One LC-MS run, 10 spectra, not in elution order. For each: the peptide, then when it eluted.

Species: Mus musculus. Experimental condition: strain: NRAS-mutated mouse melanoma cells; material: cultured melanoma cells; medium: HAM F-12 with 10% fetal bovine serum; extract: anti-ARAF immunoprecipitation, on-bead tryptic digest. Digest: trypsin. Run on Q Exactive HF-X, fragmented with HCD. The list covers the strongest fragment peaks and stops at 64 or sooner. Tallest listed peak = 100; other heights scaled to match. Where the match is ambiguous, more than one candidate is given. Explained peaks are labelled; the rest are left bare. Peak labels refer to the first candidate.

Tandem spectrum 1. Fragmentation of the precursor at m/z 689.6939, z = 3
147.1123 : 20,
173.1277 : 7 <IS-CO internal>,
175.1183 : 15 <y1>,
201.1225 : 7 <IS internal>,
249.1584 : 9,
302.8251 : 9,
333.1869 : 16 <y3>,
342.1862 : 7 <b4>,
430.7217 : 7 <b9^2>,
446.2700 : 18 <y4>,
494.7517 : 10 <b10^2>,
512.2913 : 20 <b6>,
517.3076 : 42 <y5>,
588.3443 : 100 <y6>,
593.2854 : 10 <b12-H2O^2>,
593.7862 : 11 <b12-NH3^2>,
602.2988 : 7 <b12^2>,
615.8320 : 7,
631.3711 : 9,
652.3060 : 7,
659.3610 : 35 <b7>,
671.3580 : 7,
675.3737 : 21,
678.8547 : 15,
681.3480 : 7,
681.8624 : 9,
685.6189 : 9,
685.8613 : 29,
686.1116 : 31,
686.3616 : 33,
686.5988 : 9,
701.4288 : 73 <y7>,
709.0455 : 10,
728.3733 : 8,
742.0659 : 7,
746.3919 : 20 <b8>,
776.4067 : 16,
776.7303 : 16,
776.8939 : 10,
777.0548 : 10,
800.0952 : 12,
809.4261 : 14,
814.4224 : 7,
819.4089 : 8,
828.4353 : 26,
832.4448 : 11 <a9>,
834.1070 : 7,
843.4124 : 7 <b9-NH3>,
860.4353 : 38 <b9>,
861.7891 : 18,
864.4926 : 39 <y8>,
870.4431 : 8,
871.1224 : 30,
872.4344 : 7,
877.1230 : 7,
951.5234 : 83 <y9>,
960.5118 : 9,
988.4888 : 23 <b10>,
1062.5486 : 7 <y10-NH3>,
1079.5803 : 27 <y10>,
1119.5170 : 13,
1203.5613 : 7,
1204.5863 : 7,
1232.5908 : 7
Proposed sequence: GAGRVAFSNQQSYIAAISAR, high
RT (min): 55.5

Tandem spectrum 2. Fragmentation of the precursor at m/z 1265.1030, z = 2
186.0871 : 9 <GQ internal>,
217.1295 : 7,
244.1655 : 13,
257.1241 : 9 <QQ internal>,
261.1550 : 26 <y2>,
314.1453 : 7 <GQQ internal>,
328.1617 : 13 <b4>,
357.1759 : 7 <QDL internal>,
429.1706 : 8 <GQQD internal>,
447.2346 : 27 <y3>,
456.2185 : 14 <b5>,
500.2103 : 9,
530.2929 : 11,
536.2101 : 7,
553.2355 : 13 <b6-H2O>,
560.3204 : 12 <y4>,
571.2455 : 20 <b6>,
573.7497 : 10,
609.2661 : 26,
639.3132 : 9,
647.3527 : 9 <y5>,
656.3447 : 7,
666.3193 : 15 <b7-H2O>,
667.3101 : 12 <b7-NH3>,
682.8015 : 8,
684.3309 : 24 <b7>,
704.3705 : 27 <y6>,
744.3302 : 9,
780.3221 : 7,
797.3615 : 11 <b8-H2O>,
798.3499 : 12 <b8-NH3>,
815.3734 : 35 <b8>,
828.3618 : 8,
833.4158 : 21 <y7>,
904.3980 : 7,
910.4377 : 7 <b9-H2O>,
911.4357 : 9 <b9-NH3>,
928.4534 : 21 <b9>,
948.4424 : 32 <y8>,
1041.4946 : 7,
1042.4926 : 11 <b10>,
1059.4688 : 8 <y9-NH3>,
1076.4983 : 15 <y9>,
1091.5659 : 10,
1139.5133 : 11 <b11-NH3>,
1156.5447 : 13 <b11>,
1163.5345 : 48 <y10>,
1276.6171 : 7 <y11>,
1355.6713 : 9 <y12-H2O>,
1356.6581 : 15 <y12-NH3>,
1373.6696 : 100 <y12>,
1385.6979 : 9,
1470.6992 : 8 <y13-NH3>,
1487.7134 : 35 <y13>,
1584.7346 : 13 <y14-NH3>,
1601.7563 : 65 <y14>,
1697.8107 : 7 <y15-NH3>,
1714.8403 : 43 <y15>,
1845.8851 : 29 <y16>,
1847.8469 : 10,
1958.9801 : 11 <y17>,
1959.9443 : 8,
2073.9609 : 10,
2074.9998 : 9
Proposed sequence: AAGQQDLMINNPLSQDEGSLWNK, high
RT (min): 81.1

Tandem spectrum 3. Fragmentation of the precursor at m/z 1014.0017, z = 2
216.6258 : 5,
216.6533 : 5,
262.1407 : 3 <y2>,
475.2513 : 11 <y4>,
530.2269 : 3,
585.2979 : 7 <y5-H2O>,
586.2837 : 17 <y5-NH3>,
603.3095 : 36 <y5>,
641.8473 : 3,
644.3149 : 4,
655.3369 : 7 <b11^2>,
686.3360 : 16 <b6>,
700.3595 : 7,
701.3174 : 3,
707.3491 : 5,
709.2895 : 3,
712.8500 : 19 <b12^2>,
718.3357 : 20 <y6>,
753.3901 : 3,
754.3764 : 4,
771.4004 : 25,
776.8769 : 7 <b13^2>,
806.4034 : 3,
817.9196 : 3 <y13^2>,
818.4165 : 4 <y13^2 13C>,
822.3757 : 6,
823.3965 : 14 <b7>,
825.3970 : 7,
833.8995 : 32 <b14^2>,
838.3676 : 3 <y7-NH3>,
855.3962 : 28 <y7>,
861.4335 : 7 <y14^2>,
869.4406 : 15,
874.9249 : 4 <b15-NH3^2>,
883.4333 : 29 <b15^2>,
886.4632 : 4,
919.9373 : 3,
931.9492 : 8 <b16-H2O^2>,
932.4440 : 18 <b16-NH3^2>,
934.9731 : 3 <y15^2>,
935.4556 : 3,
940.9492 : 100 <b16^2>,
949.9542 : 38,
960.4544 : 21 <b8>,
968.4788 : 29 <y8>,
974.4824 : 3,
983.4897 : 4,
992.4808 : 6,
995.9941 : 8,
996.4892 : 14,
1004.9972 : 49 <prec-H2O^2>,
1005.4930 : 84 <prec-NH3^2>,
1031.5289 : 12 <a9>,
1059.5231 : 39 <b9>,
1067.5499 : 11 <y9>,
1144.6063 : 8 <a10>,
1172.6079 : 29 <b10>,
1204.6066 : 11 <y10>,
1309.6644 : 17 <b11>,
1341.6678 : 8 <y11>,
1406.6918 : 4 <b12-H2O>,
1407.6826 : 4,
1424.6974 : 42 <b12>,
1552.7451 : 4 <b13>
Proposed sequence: GTFSHRHHVLHDQNVDK, high
RT (min): 19.1

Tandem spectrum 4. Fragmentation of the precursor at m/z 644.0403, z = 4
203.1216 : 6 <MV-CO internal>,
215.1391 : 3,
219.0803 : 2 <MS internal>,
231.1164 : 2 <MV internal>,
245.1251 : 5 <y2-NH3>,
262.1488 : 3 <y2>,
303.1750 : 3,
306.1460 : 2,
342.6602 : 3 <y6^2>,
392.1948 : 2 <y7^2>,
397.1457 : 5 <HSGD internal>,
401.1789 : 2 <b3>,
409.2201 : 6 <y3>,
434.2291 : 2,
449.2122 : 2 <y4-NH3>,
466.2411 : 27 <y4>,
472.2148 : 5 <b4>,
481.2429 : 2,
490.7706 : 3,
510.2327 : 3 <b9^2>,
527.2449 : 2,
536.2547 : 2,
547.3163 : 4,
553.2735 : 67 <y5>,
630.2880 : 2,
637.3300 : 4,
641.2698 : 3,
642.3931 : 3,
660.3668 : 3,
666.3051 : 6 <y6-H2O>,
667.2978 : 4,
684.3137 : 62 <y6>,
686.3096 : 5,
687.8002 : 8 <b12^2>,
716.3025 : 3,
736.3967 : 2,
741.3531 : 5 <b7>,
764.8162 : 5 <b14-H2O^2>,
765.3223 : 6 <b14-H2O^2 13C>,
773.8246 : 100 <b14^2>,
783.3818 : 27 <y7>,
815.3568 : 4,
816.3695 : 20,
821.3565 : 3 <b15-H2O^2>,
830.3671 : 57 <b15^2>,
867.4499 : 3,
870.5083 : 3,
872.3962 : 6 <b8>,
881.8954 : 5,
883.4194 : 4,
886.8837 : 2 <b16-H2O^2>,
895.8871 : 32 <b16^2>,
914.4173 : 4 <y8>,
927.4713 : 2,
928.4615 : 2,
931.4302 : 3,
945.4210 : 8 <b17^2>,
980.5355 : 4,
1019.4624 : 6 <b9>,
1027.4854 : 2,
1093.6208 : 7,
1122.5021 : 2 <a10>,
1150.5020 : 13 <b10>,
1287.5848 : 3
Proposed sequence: RDEAPTAMFMHSGDIMVMSGFSR, high
RT (min): 75.9

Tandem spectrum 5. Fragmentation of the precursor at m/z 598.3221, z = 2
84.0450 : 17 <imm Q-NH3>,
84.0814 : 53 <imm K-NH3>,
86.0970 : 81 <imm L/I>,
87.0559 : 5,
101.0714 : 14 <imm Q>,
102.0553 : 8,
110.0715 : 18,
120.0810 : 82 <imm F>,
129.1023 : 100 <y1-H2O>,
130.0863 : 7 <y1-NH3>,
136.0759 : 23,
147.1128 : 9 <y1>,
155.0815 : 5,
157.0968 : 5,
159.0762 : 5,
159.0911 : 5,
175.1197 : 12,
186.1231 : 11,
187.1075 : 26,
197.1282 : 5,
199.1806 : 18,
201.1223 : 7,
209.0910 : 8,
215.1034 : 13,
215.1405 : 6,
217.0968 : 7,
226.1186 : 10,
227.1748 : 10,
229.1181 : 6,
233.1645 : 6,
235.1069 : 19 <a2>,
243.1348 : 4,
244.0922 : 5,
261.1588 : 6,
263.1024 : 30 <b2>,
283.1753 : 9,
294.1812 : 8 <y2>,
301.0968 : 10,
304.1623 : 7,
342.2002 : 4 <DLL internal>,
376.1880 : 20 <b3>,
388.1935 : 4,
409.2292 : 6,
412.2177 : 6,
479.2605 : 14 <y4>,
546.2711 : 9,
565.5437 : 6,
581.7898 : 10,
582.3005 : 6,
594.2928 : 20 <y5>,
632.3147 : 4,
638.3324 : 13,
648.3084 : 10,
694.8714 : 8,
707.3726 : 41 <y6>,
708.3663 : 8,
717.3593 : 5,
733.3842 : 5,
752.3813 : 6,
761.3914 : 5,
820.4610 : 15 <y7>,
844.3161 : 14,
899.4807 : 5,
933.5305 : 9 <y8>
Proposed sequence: FDLLLDGQFK, high
RT (min): 80.9

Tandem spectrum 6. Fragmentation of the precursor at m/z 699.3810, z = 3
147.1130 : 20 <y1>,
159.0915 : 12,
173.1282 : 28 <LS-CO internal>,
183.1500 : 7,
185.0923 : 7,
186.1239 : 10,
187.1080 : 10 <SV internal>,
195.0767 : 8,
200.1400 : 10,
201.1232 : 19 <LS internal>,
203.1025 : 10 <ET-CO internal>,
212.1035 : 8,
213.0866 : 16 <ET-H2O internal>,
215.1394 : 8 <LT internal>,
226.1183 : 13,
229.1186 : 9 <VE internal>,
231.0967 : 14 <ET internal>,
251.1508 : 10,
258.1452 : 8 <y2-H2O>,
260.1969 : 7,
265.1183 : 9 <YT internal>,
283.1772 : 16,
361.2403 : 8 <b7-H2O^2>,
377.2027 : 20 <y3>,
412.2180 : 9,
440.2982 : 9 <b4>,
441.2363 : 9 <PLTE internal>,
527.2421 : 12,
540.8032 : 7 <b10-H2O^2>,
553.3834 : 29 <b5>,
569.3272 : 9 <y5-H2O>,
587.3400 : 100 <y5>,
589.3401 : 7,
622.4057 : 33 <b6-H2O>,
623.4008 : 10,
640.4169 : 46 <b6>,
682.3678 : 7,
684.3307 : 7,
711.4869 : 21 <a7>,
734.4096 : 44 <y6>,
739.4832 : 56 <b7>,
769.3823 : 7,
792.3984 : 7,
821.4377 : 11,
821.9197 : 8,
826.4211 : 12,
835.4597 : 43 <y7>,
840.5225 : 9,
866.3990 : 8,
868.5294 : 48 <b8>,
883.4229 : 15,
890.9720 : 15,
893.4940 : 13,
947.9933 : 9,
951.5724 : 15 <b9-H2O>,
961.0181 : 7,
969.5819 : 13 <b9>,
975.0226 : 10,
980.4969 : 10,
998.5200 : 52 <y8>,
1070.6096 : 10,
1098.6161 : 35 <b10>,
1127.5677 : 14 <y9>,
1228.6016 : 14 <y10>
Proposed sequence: RVLALSVETEYTFPLTEK, high
RT (min): 73.7

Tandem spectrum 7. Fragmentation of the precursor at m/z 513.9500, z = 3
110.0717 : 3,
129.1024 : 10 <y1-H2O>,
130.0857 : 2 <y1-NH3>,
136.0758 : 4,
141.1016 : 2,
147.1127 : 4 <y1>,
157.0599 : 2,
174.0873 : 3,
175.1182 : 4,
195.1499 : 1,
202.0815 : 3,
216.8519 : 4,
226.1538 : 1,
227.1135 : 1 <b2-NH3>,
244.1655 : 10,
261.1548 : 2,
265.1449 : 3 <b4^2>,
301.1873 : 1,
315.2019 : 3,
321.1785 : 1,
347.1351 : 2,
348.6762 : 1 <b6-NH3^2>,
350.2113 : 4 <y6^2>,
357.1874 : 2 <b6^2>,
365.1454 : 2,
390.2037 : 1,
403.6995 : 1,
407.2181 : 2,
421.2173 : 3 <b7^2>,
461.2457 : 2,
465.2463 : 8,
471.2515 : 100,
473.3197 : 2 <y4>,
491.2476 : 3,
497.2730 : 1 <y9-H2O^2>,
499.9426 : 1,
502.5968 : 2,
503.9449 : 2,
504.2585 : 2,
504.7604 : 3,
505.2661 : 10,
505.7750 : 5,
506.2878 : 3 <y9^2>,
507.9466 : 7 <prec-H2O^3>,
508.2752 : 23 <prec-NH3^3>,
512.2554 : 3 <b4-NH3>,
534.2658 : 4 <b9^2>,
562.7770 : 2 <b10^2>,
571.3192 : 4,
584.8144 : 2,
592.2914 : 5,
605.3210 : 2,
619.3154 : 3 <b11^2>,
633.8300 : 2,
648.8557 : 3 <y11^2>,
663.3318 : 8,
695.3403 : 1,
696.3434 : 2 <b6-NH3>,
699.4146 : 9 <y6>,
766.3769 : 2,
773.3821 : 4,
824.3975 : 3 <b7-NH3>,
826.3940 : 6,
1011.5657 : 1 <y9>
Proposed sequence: SRERPSQPEGLRK, high
RT (min): 18.1

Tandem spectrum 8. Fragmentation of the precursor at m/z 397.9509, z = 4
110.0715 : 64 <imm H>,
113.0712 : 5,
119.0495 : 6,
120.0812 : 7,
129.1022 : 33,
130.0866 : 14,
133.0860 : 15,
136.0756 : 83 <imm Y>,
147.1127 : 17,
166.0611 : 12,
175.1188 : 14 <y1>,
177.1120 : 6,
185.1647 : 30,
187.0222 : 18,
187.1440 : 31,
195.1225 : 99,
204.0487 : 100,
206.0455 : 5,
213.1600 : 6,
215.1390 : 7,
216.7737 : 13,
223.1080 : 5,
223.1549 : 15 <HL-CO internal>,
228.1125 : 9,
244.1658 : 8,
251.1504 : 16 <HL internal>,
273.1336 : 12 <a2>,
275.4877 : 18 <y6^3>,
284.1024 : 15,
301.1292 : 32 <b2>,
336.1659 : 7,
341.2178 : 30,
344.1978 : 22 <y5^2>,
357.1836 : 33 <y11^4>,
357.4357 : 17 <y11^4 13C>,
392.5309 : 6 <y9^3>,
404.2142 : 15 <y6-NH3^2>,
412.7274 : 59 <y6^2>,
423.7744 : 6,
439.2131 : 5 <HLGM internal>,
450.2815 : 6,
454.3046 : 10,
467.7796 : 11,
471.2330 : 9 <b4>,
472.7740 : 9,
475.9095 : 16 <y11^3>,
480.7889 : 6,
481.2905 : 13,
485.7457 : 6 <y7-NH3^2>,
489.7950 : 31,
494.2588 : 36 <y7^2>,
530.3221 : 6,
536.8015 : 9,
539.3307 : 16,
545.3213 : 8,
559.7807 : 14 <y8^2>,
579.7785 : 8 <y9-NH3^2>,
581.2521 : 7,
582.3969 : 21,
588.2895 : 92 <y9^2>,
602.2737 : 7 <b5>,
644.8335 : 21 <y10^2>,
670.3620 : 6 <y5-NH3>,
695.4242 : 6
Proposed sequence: YHLGMYHERINR, high
RT (min): 27.9

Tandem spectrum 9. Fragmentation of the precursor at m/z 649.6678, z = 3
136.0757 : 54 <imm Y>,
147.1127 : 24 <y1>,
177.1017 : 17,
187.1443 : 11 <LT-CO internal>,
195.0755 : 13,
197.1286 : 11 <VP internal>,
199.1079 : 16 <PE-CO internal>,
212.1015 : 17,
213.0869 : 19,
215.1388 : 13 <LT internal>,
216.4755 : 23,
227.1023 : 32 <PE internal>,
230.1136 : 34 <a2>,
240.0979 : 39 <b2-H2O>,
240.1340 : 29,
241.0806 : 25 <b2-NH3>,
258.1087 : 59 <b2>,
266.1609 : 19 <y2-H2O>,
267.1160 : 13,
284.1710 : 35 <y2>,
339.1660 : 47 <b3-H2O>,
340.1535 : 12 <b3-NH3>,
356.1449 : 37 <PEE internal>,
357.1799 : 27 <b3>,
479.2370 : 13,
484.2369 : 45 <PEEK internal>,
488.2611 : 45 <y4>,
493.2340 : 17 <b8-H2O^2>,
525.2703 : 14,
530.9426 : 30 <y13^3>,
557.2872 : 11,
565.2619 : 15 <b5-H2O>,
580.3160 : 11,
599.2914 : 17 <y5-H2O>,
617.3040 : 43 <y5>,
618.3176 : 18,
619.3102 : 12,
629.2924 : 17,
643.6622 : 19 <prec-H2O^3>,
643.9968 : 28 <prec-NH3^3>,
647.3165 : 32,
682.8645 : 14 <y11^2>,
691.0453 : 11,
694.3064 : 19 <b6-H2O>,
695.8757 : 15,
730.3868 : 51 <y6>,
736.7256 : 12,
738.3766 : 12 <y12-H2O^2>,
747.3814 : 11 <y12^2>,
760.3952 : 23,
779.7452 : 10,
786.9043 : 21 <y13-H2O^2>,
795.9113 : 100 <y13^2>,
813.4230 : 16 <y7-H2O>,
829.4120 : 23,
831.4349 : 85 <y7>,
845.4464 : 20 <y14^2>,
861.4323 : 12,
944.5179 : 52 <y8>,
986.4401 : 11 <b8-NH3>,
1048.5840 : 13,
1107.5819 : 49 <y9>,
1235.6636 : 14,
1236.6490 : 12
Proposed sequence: QEVPEEKYLTLEGFHK, high
RT (min): 55.2

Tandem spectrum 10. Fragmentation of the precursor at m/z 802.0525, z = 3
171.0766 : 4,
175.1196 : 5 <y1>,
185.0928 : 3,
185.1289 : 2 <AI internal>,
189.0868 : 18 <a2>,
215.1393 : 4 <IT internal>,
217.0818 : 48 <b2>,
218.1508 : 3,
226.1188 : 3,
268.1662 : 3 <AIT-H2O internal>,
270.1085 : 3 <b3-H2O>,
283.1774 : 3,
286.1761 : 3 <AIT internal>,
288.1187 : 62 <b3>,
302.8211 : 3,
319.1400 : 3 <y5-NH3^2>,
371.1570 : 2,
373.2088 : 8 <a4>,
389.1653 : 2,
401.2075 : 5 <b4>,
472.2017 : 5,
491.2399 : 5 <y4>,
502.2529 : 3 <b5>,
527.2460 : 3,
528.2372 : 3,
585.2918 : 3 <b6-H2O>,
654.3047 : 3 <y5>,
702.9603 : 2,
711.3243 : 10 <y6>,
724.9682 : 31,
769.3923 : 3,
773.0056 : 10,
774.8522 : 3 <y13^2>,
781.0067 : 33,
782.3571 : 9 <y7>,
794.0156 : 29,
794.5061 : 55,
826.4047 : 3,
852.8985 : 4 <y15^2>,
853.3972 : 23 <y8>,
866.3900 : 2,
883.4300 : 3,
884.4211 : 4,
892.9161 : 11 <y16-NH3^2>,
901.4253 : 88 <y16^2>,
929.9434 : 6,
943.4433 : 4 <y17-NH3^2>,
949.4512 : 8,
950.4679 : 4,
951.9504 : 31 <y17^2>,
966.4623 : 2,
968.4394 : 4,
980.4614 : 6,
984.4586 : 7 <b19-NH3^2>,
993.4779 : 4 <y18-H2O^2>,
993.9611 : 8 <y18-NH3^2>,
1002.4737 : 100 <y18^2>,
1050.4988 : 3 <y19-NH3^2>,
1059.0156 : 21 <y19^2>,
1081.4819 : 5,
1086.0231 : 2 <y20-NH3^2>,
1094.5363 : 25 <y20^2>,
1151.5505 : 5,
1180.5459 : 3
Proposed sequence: SEAITTPGVRFYNDAAGYAMNR, high
RT (min): 63.7